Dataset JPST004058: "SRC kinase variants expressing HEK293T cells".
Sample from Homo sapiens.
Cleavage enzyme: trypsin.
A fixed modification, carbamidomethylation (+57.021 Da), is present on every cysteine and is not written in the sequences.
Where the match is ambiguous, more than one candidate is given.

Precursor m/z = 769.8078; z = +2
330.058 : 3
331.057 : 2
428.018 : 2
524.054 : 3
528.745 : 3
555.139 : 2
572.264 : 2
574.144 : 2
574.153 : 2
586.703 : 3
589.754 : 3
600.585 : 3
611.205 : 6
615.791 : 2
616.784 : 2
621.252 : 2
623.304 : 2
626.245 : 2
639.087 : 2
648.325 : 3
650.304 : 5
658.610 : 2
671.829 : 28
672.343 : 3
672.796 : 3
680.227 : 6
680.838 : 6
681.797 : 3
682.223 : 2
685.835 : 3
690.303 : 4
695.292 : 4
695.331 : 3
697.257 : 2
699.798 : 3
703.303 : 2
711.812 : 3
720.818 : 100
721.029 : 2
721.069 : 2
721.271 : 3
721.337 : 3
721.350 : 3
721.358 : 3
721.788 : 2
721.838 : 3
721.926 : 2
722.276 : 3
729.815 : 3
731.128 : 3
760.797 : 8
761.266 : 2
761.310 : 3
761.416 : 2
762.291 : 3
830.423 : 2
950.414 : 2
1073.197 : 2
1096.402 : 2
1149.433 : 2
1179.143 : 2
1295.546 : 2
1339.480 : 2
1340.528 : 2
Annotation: 720.818 (p-H3PO4++) | 760.797 (p-H2O++) | 680.227 (b6-H3PO4) | 611.205 (b5) | 648.325 (y5) | 621.252 (y10-H3PO4++) | 830.423 (y7-H3PO4) | 1339.480 (y10) | 761.416 (y6)
Matches:
  AKS[Phospho]DES[Phospho]IKEEDK 90%
Calculated mass: 1537.5950 Da
Intensity explained: 44%
Bonds covered: 4 of 11
Protein: DNA (cytosine-5)-methyltransferase 1 (DNMT1, P26358)
Species: Homo sapiens
Neutral mass: 1537.601 Da
Order not fixed by the main ion series: A1-K2, S3-E5, K8-K12